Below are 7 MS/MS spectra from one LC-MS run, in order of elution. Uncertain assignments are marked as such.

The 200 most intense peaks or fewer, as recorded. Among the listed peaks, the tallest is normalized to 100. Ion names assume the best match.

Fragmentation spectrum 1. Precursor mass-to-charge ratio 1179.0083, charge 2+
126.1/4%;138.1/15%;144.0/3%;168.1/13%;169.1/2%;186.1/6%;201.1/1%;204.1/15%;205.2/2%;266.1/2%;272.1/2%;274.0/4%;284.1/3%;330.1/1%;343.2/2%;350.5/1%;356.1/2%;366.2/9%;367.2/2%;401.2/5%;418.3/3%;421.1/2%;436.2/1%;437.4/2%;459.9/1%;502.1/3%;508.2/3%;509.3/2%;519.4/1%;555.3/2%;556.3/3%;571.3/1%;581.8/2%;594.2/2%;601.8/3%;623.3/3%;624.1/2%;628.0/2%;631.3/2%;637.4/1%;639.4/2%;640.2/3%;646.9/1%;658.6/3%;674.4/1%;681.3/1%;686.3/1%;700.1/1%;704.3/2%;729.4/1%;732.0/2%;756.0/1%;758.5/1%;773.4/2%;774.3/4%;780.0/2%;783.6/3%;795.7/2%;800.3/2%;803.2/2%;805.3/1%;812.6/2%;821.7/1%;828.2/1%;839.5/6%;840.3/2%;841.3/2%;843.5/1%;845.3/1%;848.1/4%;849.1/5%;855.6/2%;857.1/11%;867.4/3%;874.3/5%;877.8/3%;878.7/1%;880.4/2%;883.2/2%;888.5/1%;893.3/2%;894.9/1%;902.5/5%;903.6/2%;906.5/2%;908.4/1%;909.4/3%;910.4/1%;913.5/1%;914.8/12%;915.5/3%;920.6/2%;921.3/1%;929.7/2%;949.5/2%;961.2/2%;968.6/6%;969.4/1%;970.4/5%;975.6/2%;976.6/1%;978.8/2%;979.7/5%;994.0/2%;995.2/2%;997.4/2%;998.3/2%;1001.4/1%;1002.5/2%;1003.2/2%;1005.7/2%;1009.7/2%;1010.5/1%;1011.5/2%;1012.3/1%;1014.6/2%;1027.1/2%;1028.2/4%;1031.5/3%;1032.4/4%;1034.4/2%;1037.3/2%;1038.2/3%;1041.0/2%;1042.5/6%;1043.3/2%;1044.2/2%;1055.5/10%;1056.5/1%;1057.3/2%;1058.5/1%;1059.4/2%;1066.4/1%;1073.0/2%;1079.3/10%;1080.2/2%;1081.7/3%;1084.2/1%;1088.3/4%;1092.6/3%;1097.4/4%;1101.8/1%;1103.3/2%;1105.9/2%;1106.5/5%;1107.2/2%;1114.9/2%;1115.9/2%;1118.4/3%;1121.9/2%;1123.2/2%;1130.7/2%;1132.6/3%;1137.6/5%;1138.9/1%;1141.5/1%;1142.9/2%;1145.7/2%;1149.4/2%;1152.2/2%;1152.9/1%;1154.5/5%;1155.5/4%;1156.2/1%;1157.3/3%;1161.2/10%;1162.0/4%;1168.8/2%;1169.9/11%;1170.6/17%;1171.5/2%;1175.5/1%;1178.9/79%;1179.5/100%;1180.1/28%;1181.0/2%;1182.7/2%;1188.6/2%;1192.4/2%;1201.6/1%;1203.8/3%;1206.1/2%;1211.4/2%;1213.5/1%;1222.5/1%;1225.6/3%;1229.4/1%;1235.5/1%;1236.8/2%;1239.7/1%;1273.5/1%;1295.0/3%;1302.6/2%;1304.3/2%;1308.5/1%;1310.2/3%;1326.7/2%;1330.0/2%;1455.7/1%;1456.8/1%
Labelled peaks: y(2) (284.1), y(4) (508.2), y(5) (623.3), y(7) (867.4), y(8) (968.6), y(9) (1055.5), y(10) (1154.5), y(11) (1225.6), y(12) (1326.7), y(13) (1455.7), y(15)^2 (857.1), y(16)^2 (914.8), y(19)^2 (1079.3), b(2) (201.1), b(3) (272.1), b(4) (401.2), b(7) (774.3), b(8) (902.5), b(9) (1031.5), b(10) (1132.6), b(12) (1302.6), parent-H2O^2 (1169.9), y(5)+i (624.1), b(8)+i (903.6), y(8)+i (969.4), y(9)+i (1056.5), y(10)+i (1155.5), y(13)+i (1456.8)
Likeliest peptide: AEAEEN[Deamidated]EKETAVSTEDDSHHK - highly likely
Theoretical neutral mass: 2355.9939 Da; Mass error: +3.5 ppm; Explained intensity: 16%; Bond coverage: 16 of 20; Protein: SPARC-like protein 1 (SPARCL1, Q14515); Position in protein: 47-67

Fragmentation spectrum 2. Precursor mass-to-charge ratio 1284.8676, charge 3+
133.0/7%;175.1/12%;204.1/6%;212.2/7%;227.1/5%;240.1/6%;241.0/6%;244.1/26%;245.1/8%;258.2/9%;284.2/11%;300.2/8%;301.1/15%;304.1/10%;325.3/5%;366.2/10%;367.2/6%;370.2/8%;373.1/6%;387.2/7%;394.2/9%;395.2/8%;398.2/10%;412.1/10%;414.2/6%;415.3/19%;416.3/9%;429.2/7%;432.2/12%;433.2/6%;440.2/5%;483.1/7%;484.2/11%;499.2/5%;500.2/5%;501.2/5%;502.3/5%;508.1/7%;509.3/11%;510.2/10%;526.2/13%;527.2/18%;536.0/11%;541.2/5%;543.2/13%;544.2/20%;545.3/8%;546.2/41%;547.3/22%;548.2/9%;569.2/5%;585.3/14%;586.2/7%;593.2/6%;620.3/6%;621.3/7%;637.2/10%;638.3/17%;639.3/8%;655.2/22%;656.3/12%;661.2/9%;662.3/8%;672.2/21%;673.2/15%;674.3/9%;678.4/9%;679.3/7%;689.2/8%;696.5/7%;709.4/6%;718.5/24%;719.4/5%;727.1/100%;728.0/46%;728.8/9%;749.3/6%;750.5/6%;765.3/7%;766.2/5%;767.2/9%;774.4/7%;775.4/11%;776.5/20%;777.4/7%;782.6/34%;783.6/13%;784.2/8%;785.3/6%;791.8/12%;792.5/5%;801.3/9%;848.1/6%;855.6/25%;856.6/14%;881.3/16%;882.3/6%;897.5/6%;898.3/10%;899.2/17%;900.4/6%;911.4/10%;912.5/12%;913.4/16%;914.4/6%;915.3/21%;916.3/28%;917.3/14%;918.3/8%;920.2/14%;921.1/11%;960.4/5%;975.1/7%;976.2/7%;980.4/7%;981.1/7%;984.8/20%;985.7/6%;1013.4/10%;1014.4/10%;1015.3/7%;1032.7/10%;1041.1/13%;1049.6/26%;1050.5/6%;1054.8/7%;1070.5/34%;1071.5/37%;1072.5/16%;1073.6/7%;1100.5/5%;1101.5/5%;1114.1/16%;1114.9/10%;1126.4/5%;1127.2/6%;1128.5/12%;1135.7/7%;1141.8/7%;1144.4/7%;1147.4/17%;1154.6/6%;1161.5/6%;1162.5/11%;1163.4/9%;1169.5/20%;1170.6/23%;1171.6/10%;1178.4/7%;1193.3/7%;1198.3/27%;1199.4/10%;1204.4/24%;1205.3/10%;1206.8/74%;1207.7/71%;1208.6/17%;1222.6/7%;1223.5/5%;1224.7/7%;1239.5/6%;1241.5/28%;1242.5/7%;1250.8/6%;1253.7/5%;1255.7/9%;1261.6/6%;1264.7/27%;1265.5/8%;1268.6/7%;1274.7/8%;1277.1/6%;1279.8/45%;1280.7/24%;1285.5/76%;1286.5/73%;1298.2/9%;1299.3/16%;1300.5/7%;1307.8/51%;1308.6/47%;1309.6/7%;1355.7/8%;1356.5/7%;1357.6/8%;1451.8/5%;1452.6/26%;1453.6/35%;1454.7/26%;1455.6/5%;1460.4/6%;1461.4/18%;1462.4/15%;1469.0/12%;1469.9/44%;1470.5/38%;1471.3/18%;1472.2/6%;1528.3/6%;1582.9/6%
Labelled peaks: y(1) (175.1), y(2) (304.1), y(3) (432.2), y(4) (546.2), y(5) (661.2), y(6) (776.5), y(7) (913.4), y(8) (1014.4), y(9) (1071.5), y(10) (1170.6), y(13) (1453.6), y(17)^2 (984.8), y(18)^2 (1049.6), y(19)^2 (1114.1), y(21)^2 (1206.8), y(23)^2 (1307.8), y(26)^2 (1469.9), b(2) (244.1), b(3) (301.1), b(5) (543.2), b(6) (672.2), b(8) (915.3), b(10) (1126.4), b(11) (1239.5), b(27)^2 (1470.5), y(3)-H2O (414.2), b(2)-NH3 (227.1), b(5)-NH3 (526.2), b(6)-NH3 (655.2), b(8)-NH3 (898.3), b(6)-NH3+i (656.3), y(6)+i (777.4), y(7)+i (914.4), y(8)+i (1015.3), y(9)+i (1072.5), y(10)+i (1171.6), y(13)+i (1454.7)
Likeliest peptide: DQGNQEQDPNISNGEEEEEKEPGEVGTHN[Deamidated]DNQER - about even / DQGNQ[Deamidated]EQDPNISNGEEEEEKEPGEVGTHNDNQER - less likely / DQGN[Deamidated]QEQDPNISNGEEEEEKEPGEVGTHNDNQER - less likely / DQGNQEQDPNISNGEEEEEKEPGEVGTHNDN[Deamidated]QER - less likely
Protein: SPARC-like protein 1 (SPARCL1, Q14515); Position in protein: 187-220

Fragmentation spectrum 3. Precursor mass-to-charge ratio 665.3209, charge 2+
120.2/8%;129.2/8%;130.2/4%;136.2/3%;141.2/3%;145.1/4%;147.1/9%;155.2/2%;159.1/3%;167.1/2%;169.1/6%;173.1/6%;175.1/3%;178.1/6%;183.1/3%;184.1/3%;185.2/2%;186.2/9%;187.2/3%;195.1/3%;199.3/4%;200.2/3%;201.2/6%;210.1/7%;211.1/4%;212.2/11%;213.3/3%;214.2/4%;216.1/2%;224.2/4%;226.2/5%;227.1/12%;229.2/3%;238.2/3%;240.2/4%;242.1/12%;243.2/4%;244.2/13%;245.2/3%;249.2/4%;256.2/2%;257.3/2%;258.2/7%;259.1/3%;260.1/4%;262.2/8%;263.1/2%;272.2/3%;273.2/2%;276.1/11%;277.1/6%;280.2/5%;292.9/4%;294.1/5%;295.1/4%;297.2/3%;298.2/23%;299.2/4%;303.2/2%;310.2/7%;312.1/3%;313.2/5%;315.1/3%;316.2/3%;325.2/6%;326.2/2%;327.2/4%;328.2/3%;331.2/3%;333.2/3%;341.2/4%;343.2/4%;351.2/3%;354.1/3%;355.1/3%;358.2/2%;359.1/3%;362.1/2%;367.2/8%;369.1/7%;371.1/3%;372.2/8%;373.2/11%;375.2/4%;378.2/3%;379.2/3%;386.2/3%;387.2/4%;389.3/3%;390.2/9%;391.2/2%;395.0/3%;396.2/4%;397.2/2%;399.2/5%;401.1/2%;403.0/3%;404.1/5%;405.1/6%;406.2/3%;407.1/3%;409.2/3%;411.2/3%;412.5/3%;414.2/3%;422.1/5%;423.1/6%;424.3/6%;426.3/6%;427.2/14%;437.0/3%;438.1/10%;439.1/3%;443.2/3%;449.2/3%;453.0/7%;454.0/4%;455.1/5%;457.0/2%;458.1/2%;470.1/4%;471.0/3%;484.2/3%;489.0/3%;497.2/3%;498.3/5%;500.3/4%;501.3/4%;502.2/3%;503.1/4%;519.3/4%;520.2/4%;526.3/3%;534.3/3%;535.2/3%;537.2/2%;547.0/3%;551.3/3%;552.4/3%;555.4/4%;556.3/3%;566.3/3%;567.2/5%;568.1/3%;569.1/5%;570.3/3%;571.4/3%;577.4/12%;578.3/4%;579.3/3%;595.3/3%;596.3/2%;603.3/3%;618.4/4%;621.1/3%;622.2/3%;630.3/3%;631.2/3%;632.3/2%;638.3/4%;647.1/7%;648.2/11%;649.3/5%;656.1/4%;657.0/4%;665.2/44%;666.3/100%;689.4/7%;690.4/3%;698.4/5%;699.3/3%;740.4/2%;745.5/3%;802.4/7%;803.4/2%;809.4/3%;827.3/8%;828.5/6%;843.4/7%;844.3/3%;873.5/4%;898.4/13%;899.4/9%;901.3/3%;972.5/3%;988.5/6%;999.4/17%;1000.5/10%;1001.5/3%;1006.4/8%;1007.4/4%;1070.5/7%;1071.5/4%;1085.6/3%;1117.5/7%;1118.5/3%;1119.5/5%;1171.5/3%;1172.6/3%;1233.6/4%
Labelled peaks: y(1) (147.1), y(2) (276.1), y(3) (423.1), y(5) (698.4), y(6) (827.3), y(7) (898.4), y(8) (999.4), y(9) (1070.5), y(10) (1171.5), b(2) (159.1), b(3) (260.1), b(4) (331.2), b(6) (503.1), y(2)-H2O (258.2), b(3)-H2O (242.1), a(4) (303.2), imm(F) (120.2), y(5)+i (699.3), y(7)+i (899.4), y(8)+i (1000.5), y(9)+i (1071.5), y(10)+i (1172.6)
Likeliest peptide: ASTATAEQFFQ[Deamidated]K - highly likely
Theoretical neutral mass: 1328.6248 Da; Mass error: +1.8 ppm; Explained intensity: 14%; Bond coverage: 9 of 11; Protein: Protein kinase C-binding protein NELL2 (NELL2, Q99435); Position in protein: 69-80

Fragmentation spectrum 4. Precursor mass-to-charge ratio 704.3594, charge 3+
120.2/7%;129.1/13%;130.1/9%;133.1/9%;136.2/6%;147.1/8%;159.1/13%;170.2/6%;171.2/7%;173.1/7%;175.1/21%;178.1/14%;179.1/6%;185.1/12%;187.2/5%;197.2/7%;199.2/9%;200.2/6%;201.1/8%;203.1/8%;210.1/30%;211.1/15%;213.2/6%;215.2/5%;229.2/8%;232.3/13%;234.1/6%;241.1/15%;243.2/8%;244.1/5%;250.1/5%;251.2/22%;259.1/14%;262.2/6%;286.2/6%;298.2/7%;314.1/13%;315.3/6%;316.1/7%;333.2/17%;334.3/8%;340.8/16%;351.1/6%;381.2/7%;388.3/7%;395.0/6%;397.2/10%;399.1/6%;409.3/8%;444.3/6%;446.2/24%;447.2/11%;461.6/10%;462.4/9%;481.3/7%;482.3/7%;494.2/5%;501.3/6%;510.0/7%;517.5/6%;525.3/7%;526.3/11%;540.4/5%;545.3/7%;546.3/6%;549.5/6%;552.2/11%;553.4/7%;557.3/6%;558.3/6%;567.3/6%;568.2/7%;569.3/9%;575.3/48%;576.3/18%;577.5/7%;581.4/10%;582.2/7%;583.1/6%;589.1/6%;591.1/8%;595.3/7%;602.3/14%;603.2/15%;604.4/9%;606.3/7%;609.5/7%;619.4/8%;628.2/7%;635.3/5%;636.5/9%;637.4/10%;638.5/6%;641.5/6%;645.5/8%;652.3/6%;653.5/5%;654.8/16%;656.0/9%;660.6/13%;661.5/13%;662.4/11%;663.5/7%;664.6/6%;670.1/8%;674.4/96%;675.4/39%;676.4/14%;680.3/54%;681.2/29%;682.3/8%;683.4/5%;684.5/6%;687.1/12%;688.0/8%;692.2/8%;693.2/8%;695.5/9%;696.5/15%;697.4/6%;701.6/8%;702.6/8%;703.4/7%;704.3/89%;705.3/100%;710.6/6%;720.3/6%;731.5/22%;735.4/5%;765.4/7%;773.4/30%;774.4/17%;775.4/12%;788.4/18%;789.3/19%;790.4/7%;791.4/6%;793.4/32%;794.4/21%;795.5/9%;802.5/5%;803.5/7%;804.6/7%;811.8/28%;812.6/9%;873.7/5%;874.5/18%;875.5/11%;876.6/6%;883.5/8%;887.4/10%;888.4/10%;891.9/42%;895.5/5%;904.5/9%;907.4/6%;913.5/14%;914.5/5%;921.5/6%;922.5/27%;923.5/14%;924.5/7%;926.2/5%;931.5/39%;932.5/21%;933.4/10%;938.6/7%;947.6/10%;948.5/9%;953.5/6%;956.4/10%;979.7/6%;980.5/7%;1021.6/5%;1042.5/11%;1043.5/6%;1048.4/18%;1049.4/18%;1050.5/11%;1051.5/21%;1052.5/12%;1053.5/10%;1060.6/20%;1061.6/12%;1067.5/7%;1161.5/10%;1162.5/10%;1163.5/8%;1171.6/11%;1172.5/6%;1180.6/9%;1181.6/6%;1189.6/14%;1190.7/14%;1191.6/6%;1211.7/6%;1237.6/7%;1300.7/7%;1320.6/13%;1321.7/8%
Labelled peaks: y(1) (175.1), y(3) (333.2), y(4) (446.2), y(5) (575.3), y(6) (674.4), y(7) (773.4), y(8) (874.5), y(9) (931.5), y(10) (1060.6), y(11) (1189.6), y(11)^2 (595.3), b(2) (251.2), b(4) (481.3), b(5) (552.2), b(6) (680.3), b(6)^2 (340.8), b(7) (793.4), b(7)^2 (397.2), b(8) (922.5), b(9) (1051.5), b(9)^2 (526.3), b(10) (1180.6), b(11) (1237.6), b(11)^2 (619.4), y(5)-H2O (557.3), b(12)-H2O (1320.6), y(2) or b(4)-H2O^2 (232.3), y(5)+i (576.3), y(6)+i (675.4), b(6)+i (681.2), y(7)+i (774.4), b(7)+i (794.4), y(8)+i (875.5), b(8)+i (923.5), y(9)+i (932.5), b(9)+i (1052.5), y(10)+i (1061.6), b(10)+i (1181.6), b(12)-H2O+i (1321.7)
Likeliest peptide: LHTEAQIQ[Deamidated]EEGTVVELTGR - almost certain
Theoretical neutral mass: 2110.0542 Da; Mass error: +1.0 ppm; Explained intensity: 34%; Bond coverage: 15 of 18; Protein: Alpha-2-macroglobulin (A2M, P01023); Position in protein: 320-338

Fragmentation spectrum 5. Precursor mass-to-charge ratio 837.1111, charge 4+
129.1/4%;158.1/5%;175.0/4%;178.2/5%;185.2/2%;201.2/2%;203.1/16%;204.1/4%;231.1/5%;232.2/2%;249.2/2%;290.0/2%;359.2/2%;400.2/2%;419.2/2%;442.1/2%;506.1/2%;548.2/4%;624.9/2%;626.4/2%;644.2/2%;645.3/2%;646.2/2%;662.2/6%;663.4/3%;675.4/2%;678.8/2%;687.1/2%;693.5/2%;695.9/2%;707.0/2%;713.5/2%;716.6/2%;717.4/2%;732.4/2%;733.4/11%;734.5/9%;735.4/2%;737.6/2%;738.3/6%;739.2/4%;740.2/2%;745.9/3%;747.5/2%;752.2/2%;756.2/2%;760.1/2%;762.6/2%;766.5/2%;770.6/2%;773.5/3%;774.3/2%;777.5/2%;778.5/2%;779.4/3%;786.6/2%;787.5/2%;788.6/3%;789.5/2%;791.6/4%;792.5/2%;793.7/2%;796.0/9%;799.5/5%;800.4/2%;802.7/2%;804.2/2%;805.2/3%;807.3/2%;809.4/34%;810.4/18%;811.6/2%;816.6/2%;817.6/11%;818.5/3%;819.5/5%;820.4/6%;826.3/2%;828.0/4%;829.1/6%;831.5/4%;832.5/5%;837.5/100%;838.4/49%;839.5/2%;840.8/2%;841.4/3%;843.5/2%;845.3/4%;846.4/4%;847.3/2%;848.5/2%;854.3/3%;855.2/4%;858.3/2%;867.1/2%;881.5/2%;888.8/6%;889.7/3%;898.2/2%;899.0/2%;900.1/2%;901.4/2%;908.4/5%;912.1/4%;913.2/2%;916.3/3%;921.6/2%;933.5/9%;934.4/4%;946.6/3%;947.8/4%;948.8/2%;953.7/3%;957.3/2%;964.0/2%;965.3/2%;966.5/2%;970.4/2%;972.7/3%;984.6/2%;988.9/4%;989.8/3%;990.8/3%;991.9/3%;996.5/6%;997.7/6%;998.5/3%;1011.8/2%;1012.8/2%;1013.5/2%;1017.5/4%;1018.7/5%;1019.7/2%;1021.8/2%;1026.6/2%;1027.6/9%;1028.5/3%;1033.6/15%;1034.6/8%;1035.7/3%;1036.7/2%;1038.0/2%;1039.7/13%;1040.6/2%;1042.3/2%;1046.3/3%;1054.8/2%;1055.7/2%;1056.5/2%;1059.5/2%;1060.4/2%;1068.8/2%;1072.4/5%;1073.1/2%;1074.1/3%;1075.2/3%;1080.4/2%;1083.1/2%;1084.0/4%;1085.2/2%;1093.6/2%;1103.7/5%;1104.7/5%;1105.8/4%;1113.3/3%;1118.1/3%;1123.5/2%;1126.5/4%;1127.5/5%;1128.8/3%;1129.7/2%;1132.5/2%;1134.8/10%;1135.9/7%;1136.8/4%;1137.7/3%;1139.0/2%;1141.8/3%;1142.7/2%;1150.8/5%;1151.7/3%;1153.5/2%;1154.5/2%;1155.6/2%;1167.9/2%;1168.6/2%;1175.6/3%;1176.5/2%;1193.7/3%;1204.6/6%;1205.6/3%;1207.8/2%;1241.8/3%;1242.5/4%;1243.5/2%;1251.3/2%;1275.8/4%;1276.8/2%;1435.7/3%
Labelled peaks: y(1) (175.0), y(3) (419.2), y(4) (548.2), y(5) (662.2), y(6) (733.4), y(7) (846.4), y(8) (933.5), y(10) (1103.7), y(11) (1204.6), y(12) (1275.8), y(13) (1435.7), y(27)^3 (1072.4), b(2) (231.1), b(3) (359.2), b(19)^2 (1150.8), y(1)-NH3 (158.1), b(21)-H2O^2 (1241.8), a(2) (203.1), y(5)+i (663.4), y(7)+i (847.3), y(8)+i (934.4), y(12)+i (1276.8)
Likeliest peptide: MVQEQC[Carbamidomethyl]C[Carbamidomethyl]HSQ[Deamidated]LEELHC[Carbamidomethyl]ATGISLANEQ[Deamidated]DR - about even / MVQEQ[Deamidated]C[Carbamidomethyl]C[Carbamidomethyl]HSQLEELHC[Carbamidomethyl]ATGISLANEQ[Deamidated]DR - less likely / MVQ[Deamidated]EQC[Carbamidomethyl]C[Carbamidomethyl]HSQLEELHC[Carbamidomethyl]ATGISLANEQ[Deamidated]DR - less likely

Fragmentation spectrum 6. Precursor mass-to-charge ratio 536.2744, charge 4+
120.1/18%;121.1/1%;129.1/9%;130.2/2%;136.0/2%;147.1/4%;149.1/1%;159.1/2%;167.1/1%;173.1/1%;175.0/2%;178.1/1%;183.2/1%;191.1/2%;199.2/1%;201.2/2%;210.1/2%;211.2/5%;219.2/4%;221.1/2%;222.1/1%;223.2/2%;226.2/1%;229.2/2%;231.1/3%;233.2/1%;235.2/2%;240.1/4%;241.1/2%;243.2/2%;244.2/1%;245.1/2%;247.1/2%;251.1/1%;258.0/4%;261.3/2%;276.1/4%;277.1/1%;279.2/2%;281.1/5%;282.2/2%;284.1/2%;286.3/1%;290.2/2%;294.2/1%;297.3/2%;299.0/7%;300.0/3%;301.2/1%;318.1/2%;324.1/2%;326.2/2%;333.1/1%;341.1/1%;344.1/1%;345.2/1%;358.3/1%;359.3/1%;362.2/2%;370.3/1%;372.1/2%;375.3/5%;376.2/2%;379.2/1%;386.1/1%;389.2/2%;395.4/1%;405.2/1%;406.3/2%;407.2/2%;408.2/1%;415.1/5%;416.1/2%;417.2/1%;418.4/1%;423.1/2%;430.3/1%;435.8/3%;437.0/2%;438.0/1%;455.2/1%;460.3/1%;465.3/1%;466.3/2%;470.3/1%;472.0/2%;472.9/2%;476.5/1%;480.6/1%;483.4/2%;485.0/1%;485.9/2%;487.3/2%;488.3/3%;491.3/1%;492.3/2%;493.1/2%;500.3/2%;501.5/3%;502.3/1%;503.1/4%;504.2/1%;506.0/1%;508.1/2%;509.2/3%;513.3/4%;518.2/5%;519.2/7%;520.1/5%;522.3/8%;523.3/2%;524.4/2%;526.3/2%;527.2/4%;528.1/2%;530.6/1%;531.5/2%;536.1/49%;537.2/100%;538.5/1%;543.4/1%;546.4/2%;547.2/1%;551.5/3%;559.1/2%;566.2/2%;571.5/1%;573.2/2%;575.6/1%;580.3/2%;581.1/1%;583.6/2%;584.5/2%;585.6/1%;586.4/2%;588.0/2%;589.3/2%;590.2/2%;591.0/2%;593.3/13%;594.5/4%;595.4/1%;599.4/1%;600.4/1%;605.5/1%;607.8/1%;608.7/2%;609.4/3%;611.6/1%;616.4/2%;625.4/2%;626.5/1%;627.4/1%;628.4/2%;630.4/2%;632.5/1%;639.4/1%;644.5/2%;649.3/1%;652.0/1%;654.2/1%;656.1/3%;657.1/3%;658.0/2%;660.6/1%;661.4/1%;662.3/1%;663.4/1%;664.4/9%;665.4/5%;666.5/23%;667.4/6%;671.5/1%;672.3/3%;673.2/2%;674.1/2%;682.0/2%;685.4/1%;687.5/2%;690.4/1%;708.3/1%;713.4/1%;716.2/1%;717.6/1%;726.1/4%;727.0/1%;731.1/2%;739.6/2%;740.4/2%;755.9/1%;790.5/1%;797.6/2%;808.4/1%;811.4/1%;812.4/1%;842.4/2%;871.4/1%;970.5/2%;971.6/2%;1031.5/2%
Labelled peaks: y(1) (147.1), y(2) (276.1), y(3) (375.3), y(4) (522.3), y(5) (593.3), y(6) (664.4), b(2) (173.1), b(4) (430.3), b(9)^2 (485.9), b(10)^2 (551.5), b(12)^2 (666.5), y(1)-H2O (129.1), imm(F) (120.1), y(3)+i (376.2), y(4)+i (523.3), y(5)+i (594.5)
Likeliest peptide: ATKEQ[Deamidated]LKAVMDDFAAFVEK - highly likely
Theoretical neutral mass: 2141.0715 Da; Mass error: -1.4 ppm; Explained intensity: 18%; Bond coverage: 11 of 18; Protein: Albumin (ALB, P02768); Position in protein: 563-581

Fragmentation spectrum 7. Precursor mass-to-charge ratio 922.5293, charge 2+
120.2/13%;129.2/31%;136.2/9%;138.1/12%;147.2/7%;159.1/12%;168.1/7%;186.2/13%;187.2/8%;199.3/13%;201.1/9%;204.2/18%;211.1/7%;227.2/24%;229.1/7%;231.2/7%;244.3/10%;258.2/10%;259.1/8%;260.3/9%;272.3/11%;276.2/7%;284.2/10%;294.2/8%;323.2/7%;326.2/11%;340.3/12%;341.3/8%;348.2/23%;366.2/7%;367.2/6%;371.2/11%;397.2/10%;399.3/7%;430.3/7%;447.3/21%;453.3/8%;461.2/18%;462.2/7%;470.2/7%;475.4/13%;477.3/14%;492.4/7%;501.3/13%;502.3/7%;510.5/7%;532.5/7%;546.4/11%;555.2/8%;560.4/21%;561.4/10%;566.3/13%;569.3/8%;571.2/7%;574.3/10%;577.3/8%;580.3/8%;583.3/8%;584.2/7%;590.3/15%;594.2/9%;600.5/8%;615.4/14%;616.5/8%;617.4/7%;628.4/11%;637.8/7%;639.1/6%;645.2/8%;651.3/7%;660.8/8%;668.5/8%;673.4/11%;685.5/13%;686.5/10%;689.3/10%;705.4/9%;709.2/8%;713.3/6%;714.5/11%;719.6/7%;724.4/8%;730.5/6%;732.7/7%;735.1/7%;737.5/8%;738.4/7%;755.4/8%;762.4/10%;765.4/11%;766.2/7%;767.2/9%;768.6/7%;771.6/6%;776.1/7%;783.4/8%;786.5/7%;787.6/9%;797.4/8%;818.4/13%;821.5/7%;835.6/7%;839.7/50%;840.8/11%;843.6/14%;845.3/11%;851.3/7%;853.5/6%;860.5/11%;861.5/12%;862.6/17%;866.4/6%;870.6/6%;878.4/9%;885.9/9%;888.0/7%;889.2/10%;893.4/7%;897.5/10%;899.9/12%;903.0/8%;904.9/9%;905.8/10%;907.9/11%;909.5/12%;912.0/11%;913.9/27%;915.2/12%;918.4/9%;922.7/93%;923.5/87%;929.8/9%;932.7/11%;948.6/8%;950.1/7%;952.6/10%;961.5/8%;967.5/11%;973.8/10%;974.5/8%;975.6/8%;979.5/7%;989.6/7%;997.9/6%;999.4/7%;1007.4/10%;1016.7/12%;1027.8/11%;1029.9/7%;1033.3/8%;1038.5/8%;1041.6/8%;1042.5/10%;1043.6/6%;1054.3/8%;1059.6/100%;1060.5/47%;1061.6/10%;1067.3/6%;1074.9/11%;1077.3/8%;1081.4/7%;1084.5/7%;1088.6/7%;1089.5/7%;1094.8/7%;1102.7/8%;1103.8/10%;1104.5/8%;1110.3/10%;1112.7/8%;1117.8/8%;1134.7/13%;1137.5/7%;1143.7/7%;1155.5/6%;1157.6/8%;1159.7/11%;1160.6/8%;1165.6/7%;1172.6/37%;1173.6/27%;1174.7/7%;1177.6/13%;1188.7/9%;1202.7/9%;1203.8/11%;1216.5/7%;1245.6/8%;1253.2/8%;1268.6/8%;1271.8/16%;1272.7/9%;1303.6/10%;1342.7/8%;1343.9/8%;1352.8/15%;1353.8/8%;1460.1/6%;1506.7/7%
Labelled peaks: y(1) (147.2), y(2) (260.3), y(4) (475.4), y(9) (1041.6), y(12) (1352.8), b(2) (276.2), b(4) (492.4), b(8) (860.5), b(10) (1159.7), y(1)-H2O (129.2), y(7)-H2O (853.5), b(2)-H2O (258.2), b(3)-H2O (371.2), b(7)-NH3 (786.5), y(6) or b(6)-NH3 (685.5), imm(F) (120.2), imm(W) (159.1), b(10)+i (1160.6), y(12)+i (1353.8)
Likeliest peptide: KFICPLTGLWPINTLK - about even

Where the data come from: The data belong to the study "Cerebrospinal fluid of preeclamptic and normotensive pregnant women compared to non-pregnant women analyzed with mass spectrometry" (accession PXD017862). The sample analysed here came from Homo sapiens. Experimental condition: material: cerebrospinal fluid. Digested with trypsin. For these measurements the instrument was Orbitrap Fusion Lumos and fragmentation was done by HCD. MS2 resolution: low (0.5 m/z tolerance).